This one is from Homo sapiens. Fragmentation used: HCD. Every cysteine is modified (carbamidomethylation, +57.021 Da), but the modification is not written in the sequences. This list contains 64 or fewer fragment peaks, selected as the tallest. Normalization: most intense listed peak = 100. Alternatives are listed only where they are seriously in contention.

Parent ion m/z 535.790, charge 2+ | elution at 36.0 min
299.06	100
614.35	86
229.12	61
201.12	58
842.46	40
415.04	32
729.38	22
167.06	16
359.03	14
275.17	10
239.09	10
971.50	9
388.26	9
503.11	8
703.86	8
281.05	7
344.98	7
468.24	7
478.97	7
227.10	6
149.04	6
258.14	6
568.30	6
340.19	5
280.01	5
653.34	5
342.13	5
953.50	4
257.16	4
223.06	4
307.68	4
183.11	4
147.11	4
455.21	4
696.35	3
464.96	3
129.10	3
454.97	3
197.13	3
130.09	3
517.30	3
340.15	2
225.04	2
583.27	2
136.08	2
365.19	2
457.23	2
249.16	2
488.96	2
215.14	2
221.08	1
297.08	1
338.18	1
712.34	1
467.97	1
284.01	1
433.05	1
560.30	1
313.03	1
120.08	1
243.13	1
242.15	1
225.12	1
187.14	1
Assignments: 614.35 = y(5), 229.12 = b(2), 201.12 = a(2), 842.46 = y(7), 729.38 = y(6), 275.17 = y(2), 971.50 = y(8), 388.26 = y(3), 468.24 = int(PEIQ), 227.10 = int(PE), 258.14 = y(2)-NH3, 340.19 = int(PEI), 342.13 = int(DPE), 953.50 = y(8)-H2O, 257.16 = y(2)-H2O, 307.68 = y(5)++, 147.11 = y(1), 455.21 = int(EIDP), 129.10 = y(1)-H2O, 130.09 = y(1)-NH3, 517.30 = y(4), 365.19 = y(6)++, 457.23 = b(4), 215.14 = int(EI-CO), 712.34 = y(6)-NH3, 243.13 = int(EI), 242.15 = int(IQ), 225.12 = int(EI-H2O)
Candidate peptides: {"VEIDPEIQK": "leaning, 70%", "VELDPEIQK": "doubtful, 30%"}
I/L variants: identical fragment masses.